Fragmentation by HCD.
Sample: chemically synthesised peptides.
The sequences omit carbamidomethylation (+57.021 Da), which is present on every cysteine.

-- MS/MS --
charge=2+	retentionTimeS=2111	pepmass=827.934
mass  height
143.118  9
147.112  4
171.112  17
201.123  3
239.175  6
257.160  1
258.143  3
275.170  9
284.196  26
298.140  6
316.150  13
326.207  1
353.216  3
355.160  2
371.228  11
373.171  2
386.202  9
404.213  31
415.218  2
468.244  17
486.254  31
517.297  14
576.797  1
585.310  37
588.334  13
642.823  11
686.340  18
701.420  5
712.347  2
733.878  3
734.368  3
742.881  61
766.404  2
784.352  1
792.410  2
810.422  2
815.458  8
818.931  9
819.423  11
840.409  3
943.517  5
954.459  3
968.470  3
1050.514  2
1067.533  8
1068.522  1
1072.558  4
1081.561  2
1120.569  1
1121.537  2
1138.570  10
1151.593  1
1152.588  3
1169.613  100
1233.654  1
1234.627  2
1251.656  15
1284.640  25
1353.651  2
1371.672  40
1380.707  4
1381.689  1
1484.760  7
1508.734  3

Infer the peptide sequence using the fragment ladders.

The precursor's neutral mass is 1653.853 Da, given m/z 827.934 and charge 2+.

The y ions, taken from the C-terminus, build up from water plus a proton (19.018):
y1 147.112: +128.094 = K
y2 275.170: +128.058 = Q
y3 404.213: +129.043 = E
y4 517.297: +113.084 = L/I
y5 588.334: +71.037 = A
y6 701.420: +113.086 = L/I
y7 815.458: +114.038 = N
y8 943.517: +128.059 = Q
y9 1072.558: +129.041 = E
y10 1169.613: +97.055 = P
y11 1284.640: +115.027 = D
y12 1371.672: +87.032 = S
y13 1484.760: +113.088 = L/I
Subtracting the last y ion from MH+: 170.10 = maybe A + V, or G + L/I; order not shown

b ladder, read from the N-terminal end, beginning with a proton (1.007):
b2 171.112: +170.105 = maybe A + V, or G + L/I; order not shown
b3 284.196: +113.084 = L/I
b4 371.228: +87.032 = S
b5 486.254: +115.026 = D
b7 712.347: +226.093 = maybe E + P; order not shown
b8 840.409: +128.062 = Q
b9 954.459: +114.050 = N
b10 1067.533: +113.074 = L/I
b11 1138.570: +71.037 = A
b12 1251.656: +113.086 = L/I
b13 1380.707: +129.051 = E
(MH+ - H2O) less the final b ion: 256.14 = maybe K + Q; order not shown

Partial sequence: <170.105>LSDPEQNLALEQK. Mass does not tell L from I, so L stands for either.

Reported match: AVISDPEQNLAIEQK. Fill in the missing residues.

170.105 = AV (calculated 170.106)
Whole peptide: calculated 1653.857 Da, measured 1653.853.

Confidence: firm, 99%
Interpreted peaks:
143.12 → a2
147.11 → y1
171.11 → b2
201.12 → internal IS
257.16 → y2-H2O
258.14 → y2-NH3
275.17 → y2
284.20 → b3
298.14 → internal ISD-H2O
316.15 → internal ISD
353.22 → b4-H2O
355.16 → internal PEQ
371.23 → b4
386.20 → y3-H2O
404.21 → y3
415.22 → internal VISD
468.24 → b5-H2O
486.25 → b5
517.30 → y4
576.80 → y10-NH3^2
585.31 → y10^2
588.33 → y5
642.82 → y11^2
686.34 → y12^2
701.42 → y6
712.35 → b7
733.88 → y13-H2O^2
734.37 → y13-NH3^2
742.88 → y13^2
792.41 → y14^2
815.46 → y7
818.93 → precursor-H2O^2
819.42 → precursor-NH3^2
840.41 → b8
943.52 → y8
954.46 → b9
1050.51 → b10-NH3
1067.53 → b10
1072.56 → y9
1120.57 → b11-H2O
1121.54 → b11-NH3
1138.57 → b11
1151.59 → y10-H2O
1152.59 → y10-NH3
1169.61 → y10
1233.65 → b12-H2O
1234.63 → b12-NH3
1251.66 → b12
1284.64 → y11
1353.65 → y12-H2O
1371.67 → y12
1380.71 → b13
1484.76 → y13